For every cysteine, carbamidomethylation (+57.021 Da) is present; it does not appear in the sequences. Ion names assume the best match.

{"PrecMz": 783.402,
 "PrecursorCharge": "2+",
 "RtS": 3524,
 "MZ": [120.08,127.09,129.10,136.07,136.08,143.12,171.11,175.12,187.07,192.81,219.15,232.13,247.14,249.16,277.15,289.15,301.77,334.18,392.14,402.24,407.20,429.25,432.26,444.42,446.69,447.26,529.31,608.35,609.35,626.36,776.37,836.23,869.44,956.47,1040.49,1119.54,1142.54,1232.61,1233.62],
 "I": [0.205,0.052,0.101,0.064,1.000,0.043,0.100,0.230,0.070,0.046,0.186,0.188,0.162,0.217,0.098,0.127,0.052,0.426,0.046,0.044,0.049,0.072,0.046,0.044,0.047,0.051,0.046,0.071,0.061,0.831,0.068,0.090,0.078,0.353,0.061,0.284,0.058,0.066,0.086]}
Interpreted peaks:
- 136.08: Imm-Y
- 626.36: y6
- 334.18: b3
- 956.47: y9
- 1119.54: y10
- 175.12: y1
- 249.16: LY-CO internal
- 171.11: b2
- 277.15: LY internal
- 1233.62: y11 M+1
- 869.44: y8
- 429.25: b4-H2O
- 608.35: y6-H2O
- 1232.61: y11
- 447.26: b4
- 529.31: y5
- 432.26: y4
- 143.12: a2
Best candidate: GLYLYSNEPPGSIR
Reliability: 99%
Modifications: none
Molecular formula: C71H108N18O22
Theoretical neutral mass: 1564.7886 Da
Share of listed intensity explained: 69%
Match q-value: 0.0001
Taxon: Nitrospira moscoviensis
Neutral mass: 1564.789 Da
Order not shown by the fragments: G1-L2, N7-E8, G11-I13

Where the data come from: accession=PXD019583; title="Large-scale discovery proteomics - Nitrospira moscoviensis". The origin of the sample is Nitrospira moscoviensis. Recorded for this sample: run type: fraction series; strain: M-1; genome: NZ_CP011801.1; material: cells; medium: NOB mineral salts medium with nitrite; setting: membrane bioreactor, steady state; extract: soluble protein fraction, high pH reversed-phase fractionated; fraction: high pH fraction 4. Proteins were proteolysed with trypsin. Mass spectrometer used: Q Exactive.